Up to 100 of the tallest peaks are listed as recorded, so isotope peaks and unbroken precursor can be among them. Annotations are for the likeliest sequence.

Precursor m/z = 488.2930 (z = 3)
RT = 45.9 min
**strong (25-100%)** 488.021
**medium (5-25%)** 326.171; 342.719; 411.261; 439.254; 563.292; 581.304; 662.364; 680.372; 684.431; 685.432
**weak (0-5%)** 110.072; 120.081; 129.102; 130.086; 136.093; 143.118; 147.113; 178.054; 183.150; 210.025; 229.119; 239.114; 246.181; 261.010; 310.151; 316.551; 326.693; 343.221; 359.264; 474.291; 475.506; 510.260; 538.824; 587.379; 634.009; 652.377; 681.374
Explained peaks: 147.113: y1 +K, 246.181: y2 +V, 359.264: y3 +L, 474.291: y4 +D, 587.379: y5 +L, 684.431: y6 +P, 342.719: y6^2+, 510.260: b5, 581.304: b6 +A, 680.372: b7 +V, 129.102: y1-H2O, 130.086: y1-NH3, 563.292: b6-H2O, 662.364: b7-H2O, 143.118: a2, 652.377: a7, 229.119: internal-LD, 239.114: internal-TH, 310.151: internal-HTA, 326.171: internal-PLD, 439.254: internal-PLDL, 110.072: imm. H, 343.221: y6^2+ iso1, 681.374: b7 iso1, 685.432: y6 iso1
Hits:
#1 GITHTAVVPLDLVK (50%)
#2 GLTHTAVVPLDLVK (50%)
The I/L forms fit the peaks equally well.

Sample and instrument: The sample was digested using trypsin. The mass spectrometer used was Q Exactive, with HCD as the fragmentation method.